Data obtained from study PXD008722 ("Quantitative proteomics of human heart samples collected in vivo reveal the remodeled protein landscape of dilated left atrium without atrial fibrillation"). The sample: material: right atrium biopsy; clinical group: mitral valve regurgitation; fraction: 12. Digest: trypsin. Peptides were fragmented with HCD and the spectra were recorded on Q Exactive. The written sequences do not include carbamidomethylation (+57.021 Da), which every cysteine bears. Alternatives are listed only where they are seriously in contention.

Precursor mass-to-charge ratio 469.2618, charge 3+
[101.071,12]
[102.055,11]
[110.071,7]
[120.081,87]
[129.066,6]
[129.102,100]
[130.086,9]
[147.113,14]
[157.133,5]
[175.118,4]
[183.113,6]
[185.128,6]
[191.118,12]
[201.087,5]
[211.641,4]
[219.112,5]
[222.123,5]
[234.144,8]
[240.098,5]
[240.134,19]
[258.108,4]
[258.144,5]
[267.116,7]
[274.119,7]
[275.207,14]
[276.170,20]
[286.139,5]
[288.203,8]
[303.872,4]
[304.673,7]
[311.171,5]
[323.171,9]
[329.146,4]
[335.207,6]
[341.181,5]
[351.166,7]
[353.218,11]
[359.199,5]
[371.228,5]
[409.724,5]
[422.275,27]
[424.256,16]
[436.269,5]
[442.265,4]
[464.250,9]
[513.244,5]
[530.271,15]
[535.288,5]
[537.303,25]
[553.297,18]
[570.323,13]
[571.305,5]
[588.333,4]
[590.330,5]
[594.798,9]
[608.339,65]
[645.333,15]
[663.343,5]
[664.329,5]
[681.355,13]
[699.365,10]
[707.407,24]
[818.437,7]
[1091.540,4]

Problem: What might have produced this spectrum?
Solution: EKIAEQVADFKK
Certainty: almost certain, 99%
Alternative assignments: n/a

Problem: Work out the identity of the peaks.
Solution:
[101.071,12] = Q immonium
[102.055,11] = a1
[110.071,7] = none
[120.081,87] = F immonium
[129.066,6] = none
[129.102,100] = y1-H2O
[130.086,9] = y1-NH3
[147.113,14] = y1
[157.133,5] = int IA-CO
[175.118,4] = none
[183.113,6] = none
[185.128,6] = int IA
[191.118,12] = none
[201.087,5] = int AE
[211.641,4] = y3++
[219.112,5] = none
[222.123,5] = none
[234.144,8] = none
[240.098,5] = int EQ-H2O
[240.134,19] = b2-H2O
[258.108,4] = int EQ
[258.144,5] = b2
[267.116,7] = none
[274.119,7] = none
[275.207,14] = y2
[276.170,20] = int FK
[286.139,5] = int VAD
[288.203,8] = none
[303.872,4] = none
[304.673,7] = y5++
[311.171,5] = none
[323.171,9] = none
[329.146,4] = int AEQ
[335.207,6] = none
[341.181,5] = b6-H2O++
[351.166,7] = none
[353.218,11] = b3-H2O
[359.199,5] = none
[371.228,5] = b3
[409.724,5] = y7-NH3++
[422.275,27] = y3
[424.256,16] = b4-H2O
[436.269,5] = none
[442.265,4] = b4
[464.250,9] = none
[513.244,5] = none
[530.271,15] = none
[535.288,5] = none
[537.303,25] = y4
[553.297,18] = b5-H2O
[570.323,13] = none
[571.305,5] = b5
[588.333,4] = none
[590.330,5] = y5-H2O
[594.798,9] = none
[608.339,65] = y5
[645.333,15] = none
[663.343,5] = none
[664.329,5] = none
[681.355,13] = b6-H2O
[699.365,10] = b6
[707.407,24] = y6
[818.437,7] = y7-NH3
[1091.540,4] = none

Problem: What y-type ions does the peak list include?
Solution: y1, y2, y3, y4, y5 and y6.

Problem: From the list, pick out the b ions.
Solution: b2, b3, b4, b5 and b6.

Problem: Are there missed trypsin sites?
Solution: Missed sites: 2, after K2 and K11.